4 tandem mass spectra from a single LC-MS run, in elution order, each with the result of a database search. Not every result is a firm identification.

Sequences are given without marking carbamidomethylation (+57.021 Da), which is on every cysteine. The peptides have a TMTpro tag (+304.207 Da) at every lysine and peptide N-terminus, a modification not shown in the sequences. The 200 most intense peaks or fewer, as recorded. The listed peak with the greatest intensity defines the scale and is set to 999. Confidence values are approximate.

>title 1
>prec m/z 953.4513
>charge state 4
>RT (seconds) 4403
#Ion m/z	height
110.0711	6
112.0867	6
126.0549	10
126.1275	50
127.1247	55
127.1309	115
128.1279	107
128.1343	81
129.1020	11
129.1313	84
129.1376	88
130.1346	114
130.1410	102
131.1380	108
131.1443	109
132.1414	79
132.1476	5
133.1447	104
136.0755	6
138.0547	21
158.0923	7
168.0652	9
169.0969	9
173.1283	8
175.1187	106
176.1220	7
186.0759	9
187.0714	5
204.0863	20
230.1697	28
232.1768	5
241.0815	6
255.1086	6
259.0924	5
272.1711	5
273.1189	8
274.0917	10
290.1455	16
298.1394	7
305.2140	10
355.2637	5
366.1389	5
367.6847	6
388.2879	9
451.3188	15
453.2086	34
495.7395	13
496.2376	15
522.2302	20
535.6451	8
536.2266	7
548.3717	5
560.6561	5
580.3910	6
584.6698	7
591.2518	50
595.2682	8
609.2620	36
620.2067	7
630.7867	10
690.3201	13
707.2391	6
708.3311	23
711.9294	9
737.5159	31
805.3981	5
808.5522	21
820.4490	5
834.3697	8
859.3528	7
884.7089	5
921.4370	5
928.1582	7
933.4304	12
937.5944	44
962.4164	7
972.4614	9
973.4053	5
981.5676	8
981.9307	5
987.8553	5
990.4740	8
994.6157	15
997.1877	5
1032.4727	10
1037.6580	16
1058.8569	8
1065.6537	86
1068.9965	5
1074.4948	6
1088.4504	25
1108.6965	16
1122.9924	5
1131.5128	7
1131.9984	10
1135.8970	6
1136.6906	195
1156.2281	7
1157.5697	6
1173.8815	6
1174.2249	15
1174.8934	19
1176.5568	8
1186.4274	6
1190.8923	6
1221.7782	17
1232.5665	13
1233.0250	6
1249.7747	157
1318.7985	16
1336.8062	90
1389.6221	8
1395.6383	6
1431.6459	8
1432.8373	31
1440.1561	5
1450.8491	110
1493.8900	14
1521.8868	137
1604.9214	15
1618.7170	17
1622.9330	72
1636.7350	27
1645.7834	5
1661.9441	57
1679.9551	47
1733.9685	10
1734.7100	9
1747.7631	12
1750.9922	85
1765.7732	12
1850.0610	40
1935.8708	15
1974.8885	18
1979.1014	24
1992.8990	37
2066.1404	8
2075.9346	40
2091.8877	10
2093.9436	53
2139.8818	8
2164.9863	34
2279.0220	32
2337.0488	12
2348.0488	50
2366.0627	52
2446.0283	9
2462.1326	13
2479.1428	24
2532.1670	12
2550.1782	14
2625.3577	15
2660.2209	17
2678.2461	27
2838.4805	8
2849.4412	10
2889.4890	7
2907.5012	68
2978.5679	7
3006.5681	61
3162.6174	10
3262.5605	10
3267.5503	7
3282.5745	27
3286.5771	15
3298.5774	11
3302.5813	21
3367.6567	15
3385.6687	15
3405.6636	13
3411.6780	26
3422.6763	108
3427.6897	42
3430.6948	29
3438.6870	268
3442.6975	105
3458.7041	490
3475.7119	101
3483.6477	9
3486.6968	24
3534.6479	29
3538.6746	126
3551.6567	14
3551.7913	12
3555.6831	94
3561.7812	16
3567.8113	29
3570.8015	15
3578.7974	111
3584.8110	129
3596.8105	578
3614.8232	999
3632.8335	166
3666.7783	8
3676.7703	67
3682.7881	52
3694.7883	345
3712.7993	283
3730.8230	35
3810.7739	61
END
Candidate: KAEGAALSNATGAVESTSQAGDRGS[Phospho]VSS[Phospho]YDR
Estimated confidence: 50%
Not ruled out: KAEGAALSNATGAVESTSQAGDRGS[Phospho]VS[Phospho]SYDR (15%); KAEGAALSNATGAVESTS[Phospho]QAGDRGSVSS[Phospho]YDR (10%); KAEGAALSNATGAVES[Phospho]TSQAGDRGSVSS[Phospho]YDR (10%)
Fragment ions (first sequence): 175.1187 (y1) | 290.1455 (y2) | 453.2086 (y3) | 620.2067 (y4) | 707.2391 (y5) | 1186.4274 (y9) | 737.5159 (b1) | 808.5522 (b2) | 937.5944 (b3) | 994.6157 (b4) | 1065.6537 (b5) | 1136.6906 (b6) | 1249.7747 (b7) | 1336.8062 (b8) | 1450.8491 (b9) | 1521.8868 (b10) | 1622.9330 (b11) | 1679.9551 (b12) | 1750.9922 (b13) | 1850.0610 (b14) | 1979.1014 (b15) | 2066.1404 (b16) | 2625.3577 (b22) | 2838.4805 (b24) | 158.0923 (y1-NH3) | 273.1189 (y2-NH3) | 522.2302 (y4-H3PO4) | 609.2620 (y5-H3PO4) | 708.3311 (y6-H3PO4) | 1088.4504 (y9-H3PO4) | 1734.7100 (y16-H3PO4) | 1318.7985 (b8-H2O) | 1432.8373 (b9-H2O) | 1604.9214 (b11-H2O) | 1661.9441 (b12-H2O) | 1733.9685 (b13-NH3) | 2907.5012 (b25-H3PO4) | 3006.5681 (b26-H3PO4) | 3538.6746 (b30-H3PO4) | 1037.6580 (a5) | 1108.6965 (a6) | 1221.7782 (a7) | 1493.8900 (a10) | 3810.7739 (precursor) | 112.0867 (immonium R-NH3) | 136.0755 (immonium Y) | 305.2140 (whole tag) | 126.1275 (reporter) | 127.1247 (reporter) | 127.1309 (reporter) | 128.1279 (reporter) | 128.1343 (reporter) | 129.1313 (reporter) | 129.1376 (reporter) | 130.1346 (reporter) | 130.1410 (reporter) | 131.1380 (reporter) | 131.1443 (reporter) | 132.1414 (reporter) | 132.1476 (reporter) | 133.1447 (reporter) | 176.1220 (y1 13C)

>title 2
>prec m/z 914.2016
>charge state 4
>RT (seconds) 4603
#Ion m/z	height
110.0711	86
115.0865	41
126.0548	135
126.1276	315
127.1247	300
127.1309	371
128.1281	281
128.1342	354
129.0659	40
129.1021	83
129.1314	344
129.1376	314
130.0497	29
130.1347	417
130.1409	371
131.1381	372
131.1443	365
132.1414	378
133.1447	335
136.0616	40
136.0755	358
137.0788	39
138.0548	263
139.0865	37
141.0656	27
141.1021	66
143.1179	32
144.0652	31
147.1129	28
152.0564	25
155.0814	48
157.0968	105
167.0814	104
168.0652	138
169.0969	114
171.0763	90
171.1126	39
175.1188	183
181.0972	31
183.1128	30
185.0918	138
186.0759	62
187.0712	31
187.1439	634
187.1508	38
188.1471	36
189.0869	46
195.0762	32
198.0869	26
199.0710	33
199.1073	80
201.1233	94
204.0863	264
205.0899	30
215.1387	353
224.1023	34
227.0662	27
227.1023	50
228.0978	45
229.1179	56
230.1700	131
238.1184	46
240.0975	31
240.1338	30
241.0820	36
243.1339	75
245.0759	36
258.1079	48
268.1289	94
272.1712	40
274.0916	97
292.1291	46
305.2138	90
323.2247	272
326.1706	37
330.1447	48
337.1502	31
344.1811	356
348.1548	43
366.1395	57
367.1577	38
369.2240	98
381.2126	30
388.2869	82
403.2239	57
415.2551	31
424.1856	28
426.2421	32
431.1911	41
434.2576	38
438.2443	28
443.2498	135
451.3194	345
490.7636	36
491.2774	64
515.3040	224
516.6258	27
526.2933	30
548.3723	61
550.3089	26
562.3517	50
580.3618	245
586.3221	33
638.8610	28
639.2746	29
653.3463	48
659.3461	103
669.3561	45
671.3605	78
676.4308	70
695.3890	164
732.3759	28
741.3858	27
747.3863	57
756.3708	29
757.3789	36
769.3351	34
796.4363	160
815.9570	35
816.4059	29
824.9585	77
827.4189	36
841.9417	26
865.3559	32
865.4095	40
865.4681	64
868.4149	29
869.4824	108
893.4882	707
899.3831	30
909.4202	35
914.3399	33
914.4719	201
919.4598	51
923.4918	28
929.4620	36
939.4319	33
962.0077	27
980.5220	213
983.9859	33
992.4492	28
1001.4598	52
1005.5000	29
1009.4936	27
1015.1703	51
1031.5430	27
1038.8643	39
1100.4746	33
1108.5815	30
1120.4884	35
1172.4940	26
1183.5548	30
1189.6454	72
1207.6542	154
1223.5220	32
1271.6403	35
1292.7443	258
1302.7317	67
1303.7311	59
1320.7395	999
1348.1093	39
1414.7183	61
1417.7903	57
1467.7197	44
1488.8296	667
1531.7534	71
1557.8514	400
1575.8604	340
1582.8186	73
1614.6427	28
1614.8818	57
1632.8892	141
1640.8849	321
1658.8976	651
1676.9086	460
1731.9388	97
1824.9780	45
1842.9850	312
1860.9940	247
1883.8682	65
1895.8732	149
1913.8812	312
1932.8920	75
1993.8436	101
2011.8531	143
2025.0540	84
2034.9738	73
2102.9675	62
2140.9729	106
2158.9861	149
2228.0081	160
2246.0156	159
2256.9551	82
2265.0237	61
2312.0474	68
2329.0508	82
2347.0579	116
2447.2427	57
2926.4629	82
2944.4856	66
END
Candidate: TLEVVS[Phospho]PSQSVTGSAGHTPYYQSPTDEK
Estimated confidence: 80%
Not ruled out: other (20%)
Fragment ions: 451.3194 (y1) | 580.3618 (y2) | 695.3890 (y3) | 796.4363 (y4) | 893.4882 (y5) | 980.5220 (y6) | 490.7636 (y6++) | 1108.5815 (y7) | 1271.6403 (y8) | 1531.7534 (y10) | 562.3517 (y2-H2O) | 438.2443 (y5-H2O++) | 757.3789 (y10-H2O++) | 1658.8976 (b14-H3PO4) | 2025.0540 (b18-H3PO4) | 1183.5548 (b20-NH3++) | 110.0711 (immonium H) | 136.0755 (immonium Y) | 305.2138 (whole tag) | 126.1276 (reporter) | 127.1247 (reporter) | 127.1309 (reporter) | 128.1281 (reporter) | 128.1342 (reporter) | 129.1314 (reporter) | 129.1376 (reporter) | 130.1347 (reporter) | 130.1409 (reporter) | 131.1381 (reporter) | 131.1443 (reporter) | 132.1414 (reporter) | 133.1447 (reporter) | 137.0788 (immonium Y 13C)

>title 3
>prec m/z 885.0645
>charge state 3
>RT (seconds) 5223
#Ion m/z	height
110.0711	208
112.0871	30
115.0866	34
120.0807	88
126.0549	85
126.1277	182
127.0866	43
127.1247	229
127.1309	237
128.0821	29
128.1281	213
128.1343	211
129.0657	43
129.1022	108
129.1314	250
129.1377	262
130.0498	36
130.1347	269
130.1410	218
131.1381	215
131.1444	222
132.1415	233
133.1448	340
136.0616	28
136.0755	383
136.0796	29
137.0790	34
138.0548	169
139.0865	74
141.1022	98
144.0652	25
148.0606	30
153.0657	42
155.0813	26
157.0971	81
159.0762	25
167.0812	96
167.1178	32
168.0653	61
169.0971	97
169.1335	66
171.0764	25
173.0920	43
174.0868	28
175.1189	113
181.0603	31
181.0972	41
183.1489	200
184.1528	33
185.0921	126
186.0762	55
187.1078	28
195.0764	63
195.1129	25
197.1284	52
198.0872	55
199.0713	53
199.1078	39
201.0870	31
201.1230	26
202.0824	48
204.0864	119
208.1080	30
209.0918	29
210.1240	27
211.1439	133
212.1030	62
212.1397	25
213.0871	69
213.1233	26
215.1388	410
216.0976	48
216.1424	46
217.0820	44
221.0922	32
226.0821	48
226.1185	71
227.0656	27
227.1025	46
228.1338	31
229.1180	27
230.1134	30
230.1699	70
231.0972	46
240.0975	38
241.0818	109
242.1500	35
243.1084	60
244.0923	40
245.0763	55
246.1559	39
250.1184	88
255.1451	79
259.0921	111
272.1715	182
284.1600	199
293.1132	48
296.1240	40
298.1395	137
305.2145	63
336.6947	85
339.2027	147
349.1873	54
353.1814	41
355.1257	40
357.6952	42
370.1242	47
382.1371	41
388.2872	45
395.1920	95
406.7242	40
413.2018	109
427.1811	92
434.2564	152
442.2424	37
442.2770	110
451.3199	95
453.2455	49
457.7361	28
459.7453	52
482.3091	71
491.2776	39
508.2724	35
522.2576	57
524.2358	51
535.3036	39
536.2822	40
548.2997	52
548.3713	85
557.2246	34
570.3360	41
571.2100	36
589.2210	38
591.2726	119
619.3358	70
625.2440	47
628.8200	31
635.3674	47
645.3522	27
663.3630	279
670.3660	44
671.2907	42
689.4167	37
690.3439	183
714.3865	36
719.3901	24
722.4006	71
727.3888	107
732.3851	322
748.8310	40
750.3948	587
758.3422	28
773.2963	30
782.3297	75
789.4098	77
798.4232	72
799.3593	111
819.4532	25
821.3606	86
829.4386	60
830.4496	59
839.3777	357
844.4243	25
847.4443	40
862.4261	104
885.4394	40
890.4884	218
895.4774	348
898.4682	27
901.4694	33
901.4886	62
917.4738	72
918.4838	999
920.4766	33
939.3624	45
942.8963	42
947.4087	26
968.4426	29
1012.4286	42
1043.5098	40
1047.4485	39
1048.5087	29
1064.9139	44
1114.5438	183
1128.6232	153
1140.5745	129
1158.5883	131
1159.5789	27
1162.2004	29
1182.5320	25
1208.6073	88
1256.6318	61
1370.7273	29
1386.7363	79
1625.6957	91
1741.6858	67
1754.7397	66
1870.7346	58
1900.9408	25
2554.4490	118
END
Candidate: ETQSPAPLQNSSGDPAEEES[Phospho]PV
Estimated confidence: 85%
Not ruled out: other (15%)
Fragment ions: 215.1388 (y2) | 382.1371 (y3) | 434.2564 (b1) | 535.3036 (b2) | 663.3630 (b3) | 750.3948 (b4) | 847.4443 (b5) | 918.4838 (b6) | 1128.6232 (b8) | 1370.7273 (b10) | 197.1284 (y2-H2O) | 284.1600 (y3-H3PO4) | 413.2018 (y4-H3PO4) | 671.2907 (y6-H3PO4) | 839.3777 (y8-H3PO4) | 645.3522 (b3-H2O) | 732.3851 (b4-H2O) | 829.4386 (b5-H2O) | 635.3674 (a3) | 722.4006 (a4) | 819.4532 (a5) | 890.4884 (a6) | 298.1395 (int(PAE)) | 339.2027 (int(PLQ)) | 353.1814 (int(SPAP)) | 427.1811 (int(PAEE)) | 453.2455 (int(PLQN)) | 305.2145 (whole tag) | 126.1277 (reporter) | 127.1247 (reporter) | 127.1309 (reporter) | 128.1281 (reporter) | 128.1343 (reporter) | 129.1314 (reporter) | 129.1377 (reporter) | 130.1347 (reporter) | 130.1410 (reporter) | 131.1381 (reporter) | 131.1444 (reporter) | 132.1415 (reporter) | 133.1448 (reporter) | 216.1424 (y2 13C) | 830.4496 (b5-H2O 13C)

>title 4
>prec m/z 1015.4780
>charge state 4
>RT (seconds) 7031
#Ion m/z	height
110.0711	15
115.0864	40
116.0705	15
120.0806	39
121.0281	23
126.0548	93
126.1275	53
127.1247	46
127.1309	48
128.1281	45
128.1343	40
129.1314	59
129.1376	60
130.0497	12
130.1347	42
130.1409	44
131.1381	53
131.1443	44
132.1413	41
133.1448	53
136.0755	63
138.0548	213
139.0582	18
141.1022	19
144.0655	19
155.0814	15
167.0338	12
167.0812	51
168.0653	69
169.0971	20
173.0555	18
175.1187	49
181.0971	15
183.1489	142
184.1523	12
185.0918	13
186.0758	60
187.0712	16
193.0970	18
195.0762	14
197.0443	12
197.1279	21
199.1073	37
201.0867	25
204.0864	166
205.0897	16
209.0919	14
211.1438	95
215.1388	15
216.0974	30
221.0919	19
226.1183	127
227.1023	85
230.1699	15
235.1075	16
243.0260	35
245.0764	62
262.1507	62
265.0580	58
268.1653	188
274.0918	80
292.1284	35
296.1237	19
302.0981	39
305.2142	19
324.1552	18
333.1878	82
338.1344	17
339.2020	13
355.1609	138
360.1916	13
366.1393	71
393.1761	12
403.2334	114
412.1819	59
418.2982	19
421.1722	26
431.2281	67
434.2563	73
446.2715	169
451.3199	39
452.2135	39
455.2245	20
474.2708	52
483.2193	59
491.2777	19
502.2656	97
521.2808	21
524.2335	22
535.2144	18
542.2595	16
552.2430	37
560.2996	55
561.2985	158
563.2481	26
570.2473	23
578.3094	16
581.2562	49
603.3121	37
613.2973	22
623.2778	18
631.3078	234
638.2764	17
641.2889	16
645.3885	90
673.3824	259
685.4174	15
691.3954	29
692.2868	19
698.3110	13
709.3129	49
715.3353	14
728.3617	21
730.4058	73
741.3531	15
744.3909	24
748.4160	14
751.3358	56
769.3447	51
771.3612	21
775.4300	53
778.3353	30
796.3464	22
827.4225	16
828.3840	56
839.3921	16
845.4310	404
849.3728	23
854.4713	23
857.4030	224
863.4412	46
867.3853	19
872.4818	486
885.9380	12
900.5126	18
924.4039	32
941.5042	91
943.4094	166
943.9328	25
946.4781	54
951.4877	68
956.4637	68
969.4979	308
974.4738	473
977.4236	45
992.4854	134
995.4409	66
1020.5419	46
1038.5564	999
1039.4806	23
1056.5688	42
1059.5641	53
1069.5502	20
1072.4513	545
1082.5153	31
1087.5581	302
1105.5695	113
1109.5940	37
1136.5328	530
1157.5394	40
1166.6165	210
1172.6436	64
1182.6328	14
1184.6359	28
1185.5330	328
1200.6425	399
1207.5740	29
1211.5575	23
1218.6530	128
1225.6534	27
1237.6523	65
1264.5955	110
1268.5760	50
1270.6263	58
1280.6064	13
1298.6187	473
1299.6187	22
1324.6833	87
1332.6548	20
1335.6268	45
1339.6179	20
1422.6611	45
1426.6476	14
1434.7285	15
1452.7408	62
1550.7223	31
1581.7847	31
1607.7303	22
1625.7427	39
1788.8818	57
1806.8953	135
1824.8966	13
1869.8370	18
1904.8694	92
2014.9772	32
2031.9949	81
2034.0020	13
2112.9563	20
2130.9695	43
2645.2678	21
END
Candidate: EGS[Phospho]LGDELLPLGYAEPEPQEGASAGAPS[Phospho]PTLDLASR
Estimated confidence: 99%
Not ruled out: none in contention
Fragment ions: 175.1187 (y1) | 262.1507 (y2) | 333.1878 (y3) | 446.2715 (y4) | 561.2985 (y5) | 775.4300 (y7) | 872.4818 (y8) | 1039.4806 (y9) | 1136.5328 (y10) | 1207.5740 (y11) | 1264.5955 (y12) | 1335.6268 (y13) | 1422.6611 (y14) | 1550.7223 (y16) | 1904.8694 (y19) | 2130.9695 (y21) | 434.2563 (b1) | 491.2777 (b2) | 771.3612 (b4) | 828.3840 (b5) | 943.4094 (b6) | 1072.4513 (b7) | 1185.5330 (b8) | 1298.6187 (b9) | 854.4713 (y8-H2O) | 941.5042 (y9-H3PO4) | 1038.5564 (y10-H3PO4) | 1109.5940 (y11-H3PO4) | 1166.6165 (y12-H3PO4) | 1237.6523 (y13-H3PO4) | 1324.6833 (y14-H3PO4) | 1452.7408 (y16-H3PO4) | 1581.7847 (y17-H3PO4) | 1806.8953 (y19-H3PO4) | 943.9328 (y19-H2O++) | 2112.9563 (y21-H2O) | 1607.7303 (y31-NH3++) | 560.2996 (b3-H3PO4) | 673.3824 (b4-H3PO4) | 730.4058 (b5-H3PO4) | 845.4310 (b6-H3PO4) | 974.4738 (b7-H3PO4) | 1087.5581 (b8-H3PO4) | 1200.6425 (b9-H3PO4) | 1280.6064 (b9-H2O) | 1157.5394 (a8) | 1270.6263 (a9) | 141.1022 (int(AP-CO)) | 169.0971 (int(AP)) | 173.0555 (int(GD)) | 181.0971 (int(PT-H2O)) | 183.1489 (int(LP-CO)) | 187.0712 (int(EG)) | 193.0970 (int(GY-CO)) | 197.1279 (int(TL-H2O)) | 199.1073 (int(PT)) | 201.0867 (int(AE)) | 209.0919 (int(EP-H2O)) | 211.1438 (int(LP)) | 215.1388 (int(TL)) | 216.0974 (int(GAS)) | 221.0919 (int(GY)) | 226.1183 (int(PQ)) | 227.1023 (int(EP)) | 235.1075 (int(YA)) | 245.0764 (int(DE)) | 265.0580 (int(PS[Phospho])) | 268.1653 (int(PLG)) | 292.1284 (int(GYA)) | 302.0981 (int(GDE)) | 324.1552 (int(PEP)) | 355.1609 (int(EPQ)) | 412.1819 (int(PQEG)) | 421.1722 (int(GYAE)) | 431.2281 (int(PLGY)) | 452.2135 (int(PEPQ)) | 483.2193 (int(PQEGA)) | 502.2656 (int(PLGYA)) | 570.2473 (int(PQEGAS)) | 581.2562 (int(PEPQE)) | 631.3078 (int(PLGYAE)) | 638.2764 (int(PEPQEG)) | 136.0755 (immonium Y) | 305.2142 (whole tag) | 126.1275 (reporter) | 127.1247 (reporter) | 127.1309 (reporter) | 128.1281 (reporter) | 128.1343 (reporter) | 129.1314 (reporter) | 129.1376 (reporter) | 130.1347 (reporter) | 130.1409 (reporter) | 131.1381 (reporter) | 131.1443 (reporter) | 132.1413 (reporter) | 133.1448 (reporter) | 184.1523 (int(LP-CO) 13C) | 1299.6187 (b9 13C)

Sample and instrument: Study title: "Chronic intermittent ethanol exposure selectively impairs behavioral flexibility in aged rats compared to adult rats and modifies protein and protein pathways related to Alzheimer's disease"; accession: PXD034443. The sample is from Rattus norvegicus. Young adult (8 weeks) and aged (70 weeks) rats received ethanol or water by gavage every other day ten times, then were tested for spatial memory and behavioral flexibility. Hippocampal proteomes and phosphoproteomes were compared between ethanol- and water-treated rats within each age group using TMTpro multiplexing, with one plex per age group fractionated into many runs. Sample conditions: material: hippocampus; time: young adult (8 weeks old at start); extract: phosphopeptide enrichment; tmt mix: ethanol gavage and water gavage rats; fraction: 3. Enzyme: trypsin. The instrument used was Q Exactive HF.